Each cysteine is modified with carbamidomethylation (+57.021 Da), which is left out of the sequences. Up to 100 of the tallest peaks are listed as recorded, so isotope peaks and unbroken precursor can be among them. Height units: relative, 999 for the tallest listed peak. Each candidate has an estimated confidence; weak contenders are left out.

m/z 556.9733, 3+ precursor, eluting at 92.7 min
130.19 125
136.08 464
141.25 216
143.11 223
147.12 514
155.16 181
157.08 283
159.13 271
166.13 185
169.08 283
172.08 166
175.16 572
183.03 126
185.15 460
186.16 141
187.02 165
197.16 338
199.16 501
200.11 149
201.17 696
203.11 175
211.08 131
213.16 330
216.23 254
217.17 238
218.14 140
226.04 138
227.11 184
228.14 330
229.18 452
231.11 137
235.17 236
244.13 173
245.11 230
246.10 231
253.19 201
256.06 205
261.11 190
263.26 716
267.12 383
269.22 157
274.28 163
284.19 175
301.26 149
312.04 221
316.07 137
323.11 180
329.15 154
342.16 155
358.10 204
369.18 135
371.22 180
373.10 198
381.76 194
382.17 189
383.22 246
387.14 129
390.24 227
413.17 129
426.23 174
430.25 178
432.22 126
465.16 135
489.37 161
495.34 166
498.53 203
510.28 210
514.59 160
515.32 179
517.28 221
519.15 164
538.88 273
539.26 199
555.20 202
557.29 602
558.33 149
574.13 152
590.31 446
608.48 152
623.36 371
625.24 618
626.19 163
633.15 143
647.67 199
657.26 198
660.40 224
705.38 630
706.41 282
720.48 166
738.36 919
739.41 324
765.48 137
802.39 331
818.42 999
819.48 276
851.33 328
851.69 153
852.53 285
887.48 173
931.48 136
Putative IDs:
1) DLKPGNLLLDAEGSVK: 99%
Modifications: none | Elemental formula: C73H125N19O25 | Theoretical neutral mass: 1667.9094 Da | Mass error: -6.8 ppm | Intensity explained: 29% | Species: Prymnesium parvum | Measured neutral mass: 1667.898 Da | Order not shown by the fragments: D1-L2, K3-P4, G5-N6, A11-E12, G13-S14
Annotated peaks: 147.12 -> y1, 201.17 -> a2, 211.08 -> b2-H2O, 229.18 -> b2, 246.10 -> y2, 390.24 -> y4, 426.23 -> b8(2+) or a4, 590.31 -> y6, 608.48 -> y12(2+), 625.24 -> b6, 626.19 -> b6 isotope, 705.38 -> y7, 706.41 -> y7 isotope, 738.36 -> b7, 739.41 -> b7 isotope, 818.42 -> y8, 819.48 -> y8 isotope, 931.48 -> y9

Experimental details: The material is from Prymnesium parvum. Sample conditions: strain: 12B1; material: lyophilized cell pellet; extract: tryptic peptides (urea/SDS lysate). Cleavage enzyme: trypsin. Fragmentation was carried out by HCD, with Orbitrap Fusion as the instrument. MS2 resolution: low (0.5 m/z tolerance).